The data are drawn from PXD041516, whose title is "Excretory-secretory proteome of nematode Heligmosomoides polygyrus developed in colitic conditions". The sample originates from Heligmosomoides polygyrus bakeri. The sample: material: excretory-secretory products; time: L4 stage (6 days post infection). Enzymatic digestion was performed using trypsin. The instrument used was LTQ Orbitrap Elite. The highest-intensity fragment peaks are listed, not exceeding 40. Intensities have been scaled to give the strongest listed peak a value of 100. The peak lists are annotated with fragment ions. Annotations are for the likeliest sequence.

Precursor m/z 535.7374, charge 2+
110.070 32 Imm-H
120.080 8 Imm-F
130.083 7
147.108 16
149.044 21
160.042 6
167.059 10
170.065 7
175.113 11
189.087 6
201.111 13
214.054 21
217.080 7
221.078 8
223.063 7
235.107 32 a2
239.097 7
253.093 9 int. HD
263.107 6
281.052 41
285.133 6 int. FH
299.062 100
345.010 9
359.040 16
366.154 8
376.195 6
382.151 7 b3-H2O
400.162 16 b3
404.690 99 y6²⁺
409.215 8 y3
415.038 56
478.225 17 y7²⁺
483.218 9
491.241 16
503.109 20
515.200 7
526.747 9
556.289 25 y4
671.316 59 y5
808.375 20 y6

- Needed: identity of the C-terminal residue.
  Arginine (R)

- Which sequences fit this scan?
  DFHDFYAR (0.99)

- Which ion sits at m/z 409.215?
  m/z 409.215 is due to y3, that is, the last 3 residues (YAR), charge 1+.

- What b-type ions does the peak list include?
  b3.

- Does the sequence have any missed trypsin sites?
  None were missed.